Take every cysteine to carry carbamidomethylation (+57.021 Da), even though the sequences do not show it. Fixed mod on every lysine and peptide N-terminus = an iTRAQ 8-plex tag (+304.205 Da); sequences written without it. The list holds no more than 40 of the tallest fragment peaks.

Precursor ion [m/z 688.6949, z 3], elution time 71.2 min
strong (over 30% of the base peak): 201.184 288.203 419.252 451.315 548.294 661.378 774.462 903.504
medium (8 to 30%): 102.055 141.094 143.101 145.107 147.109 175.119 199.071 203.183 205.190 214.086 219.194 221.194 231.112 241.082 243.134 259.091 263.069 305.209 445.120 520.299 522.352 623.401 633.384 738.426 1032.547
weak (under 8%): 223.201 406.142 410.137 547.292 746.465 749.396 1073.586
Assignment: NELLEEFM[Oxidation]DTAK [confident, 99%]
Formula: C76[13C]14H146N20[15N]2O30S
Monoisotopic mass: 2063.0706 Da
Cleavages seen: 10 of 11
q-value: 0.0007
Residues the ladder does not order: F7-M8
Assigned peaks: 451.315 y1 +K, 522.352 y2 +A, 623.401 y3 +T, 738.426 y4 +D, 419.252 b1 +N, 548.294 b2 +E, 661.378 b3 +L, 774.462 b4 +L, 903.504 b5 +E, 1032.547 b6 +E, 520.299 a2, 633.384 a3, 746.465 a4, 241.082 EE-H2O internal, 243.134 EL internal, 259.091 EE internal, 263.069 M[Oxidation]D internal, 410.137 FM[Oxidation]D internal, 102.055 immonium E, 305.209 intact tag

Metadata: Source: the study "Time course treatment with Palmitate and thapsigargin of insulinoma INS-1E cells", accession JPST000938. The sample analysed here came from Rattus rattus. Sample conditions: material: INS-1E insulinoma cells; strain: INS-1E. Digestion protease: trypsin. MS2 spectra: HCD, acquired on LTQ Orbitrap Velos.